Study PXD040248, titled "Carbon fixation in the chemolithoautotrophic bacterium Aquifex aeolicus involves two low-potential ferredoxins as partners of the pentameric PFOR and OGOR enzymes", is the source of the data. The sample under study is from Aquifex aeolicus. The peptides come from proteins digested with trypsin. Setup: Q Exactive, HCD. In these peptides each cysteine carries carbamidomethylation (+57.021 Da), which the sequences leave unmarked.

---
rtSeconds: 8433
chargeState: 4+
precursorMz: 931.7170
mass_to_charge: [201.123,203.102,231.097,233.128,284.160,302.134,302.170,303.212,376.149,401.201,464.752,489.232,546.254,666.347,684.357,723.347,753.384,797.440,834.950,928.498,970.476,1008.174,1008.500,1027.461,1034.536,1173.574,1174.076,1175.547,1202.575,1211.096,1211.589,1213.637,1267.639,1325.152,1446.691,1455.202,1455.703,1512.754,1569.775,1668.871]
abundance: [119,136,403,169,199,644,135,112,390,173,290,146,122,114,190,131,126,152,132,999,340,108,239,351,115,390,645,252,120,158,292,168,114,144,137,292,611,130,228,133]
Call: TEAVTSLLPYDLGW[Oxidation]ENVHIGPSDWVPWLNDRK
Probability correct: 30%
Alternatives: none
Measured neutral mass: 3722.839 Da
Fragment matches: 201.12 [internal VT], 203.10 [a2], 231.10 [b2], 284.16 [internal TSL-H2O], 302.13 [b3], 302.17 [internal TSL], 303.21 [y2], 376.15 [internal PYD], 401.20 [b4], 464.75 [y7^2], 489.23 [internal LPYD], 546.25 [internal PYDLG], 684.36 [b7-H2O], 797.44 [b8-H2O], 928.50 [y7], 970.48 [y24^3], 1008.17 [y25^3], 1008.50 [y17-NH3^2], 1173.57 [y19-H2O^2], 1174.08 [y19-NH3^2], 1202.58 [y20-NH3^2], 1211.10 [y20^2], 1211.59 [y20^2 iso1], 1213.64 [y9], 1267.64 [y21^2], 1325.15 [y22^2], 1446.69 [y24-NH3^2], 1455.20 [y24^2], 1455.70 [y24^2 iso1], 1512.75 [y12], 1569.78 [y13]